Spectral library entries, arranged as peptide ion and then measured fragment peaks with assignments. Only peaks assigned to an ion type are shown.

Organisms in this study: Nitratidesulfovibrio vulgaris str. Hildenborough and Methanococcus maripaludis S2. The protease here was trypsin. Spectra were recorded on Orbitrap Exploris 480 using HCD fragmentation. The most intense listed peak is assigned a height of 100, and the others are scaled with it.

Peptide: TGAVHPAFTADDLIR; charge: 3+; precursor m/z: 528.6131
110.072 ... 61 <H immonium>; 120.081 ... 52 <F immonium>; 131.082 ... 26 <a2>; 159.077 ... 38 <b2>; 175.120 ... 31 <y1>;
230.114 ... 14 <b3>; 288.204 ... 15 <y2>; 308.172 ... 21 <internal AVH>; 317.670 ... 9 <b7++>; 365.193 ... 31 <internal GAVH>;
401.288 ... 36 <y3>; 415.182 ... 18 <internal ADDL>; 432.723 ... 8 <b9-H2O++>; 448.229 ... 8 <b5-H2O>; 466.242 ... 28 <b5>;
516.316 ... 52 <y4>; 559.796 ... 9 <y10++>; 619.322 ... 20 <y11-H2O++>; 631.343 ... 91 <y5>; 634.332 ... 18 <b7>;
702.380 ... 66 <y6>; 713.381 ... 10 <y13++>; 741.890 ... 37 <y14++>; 763.386 ... 11 <b8-H2O>; 781.401 ... 26 <b8>;
803.430 ... 40 <y7>; 864.438 ... 16 <b9-H2O>; 882.453 ... 11 <b9>; 950.500 ... 27 <y8>; 1021.537 ... 15 <y9>;
1100.579 ... 11 <y10-H2O>; 1118.587 ... 100 <y10>
Confidence: 0.99